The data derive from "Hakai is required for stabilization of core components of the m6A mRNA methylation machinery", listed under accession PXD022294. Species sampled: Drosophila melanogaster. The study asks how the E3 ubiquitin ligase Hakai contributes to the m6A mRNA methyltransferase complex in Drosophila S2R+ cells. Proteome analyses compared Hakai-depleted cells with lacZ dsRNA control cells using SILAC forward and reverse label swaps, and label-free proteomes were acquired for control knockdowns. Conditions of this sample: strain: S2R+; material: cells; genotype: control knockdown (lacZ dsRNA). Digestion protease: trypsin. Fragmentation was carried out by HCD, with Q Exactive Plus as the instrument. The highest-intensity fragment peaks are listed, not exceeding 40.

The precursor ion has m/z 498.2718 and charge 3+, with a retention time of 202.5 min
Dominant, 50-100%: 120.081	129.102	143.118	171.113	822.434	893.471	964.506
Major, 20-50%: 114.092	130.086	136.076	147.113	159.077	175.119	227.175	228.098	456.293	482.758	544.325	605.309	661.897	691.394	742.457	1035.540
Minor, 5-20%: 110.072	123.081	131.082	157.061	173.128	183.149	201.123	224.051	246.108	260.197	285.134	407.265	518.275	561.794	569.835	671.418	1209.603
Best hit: LGLSSAAAMFHFLK, 0.99
Precursor mass error: +1.8 ppm; Explained intensity: 78%; Cleavages seen: 12 of 13; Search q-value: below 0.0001; Neutral mass: 1491.794 Da
Ion assignments: 110.072 Imm-H, 120.081 Imm-F, 129.102 y1-H2O, 130.086 y1-NH3, 131.082 int SA-CO, 143.118 a2, 147.113 y1, 159.077 int SA, 171.113 b2, 173.128 int LS-CO, 201.123 int LS, 228.098 int SSA-H2O, 246.108 int SSA, 260.197 y2, 285.134 int FH, 407.265 y3, 482.758 y8++, 518.275 y9++, 544.325 y4, 561.794 y10++, 605.309 y11++, 691.394 y5, 822.434 y6, 893.471 y7, 964.506 y8, 1035.540 y9, 1209.603 y11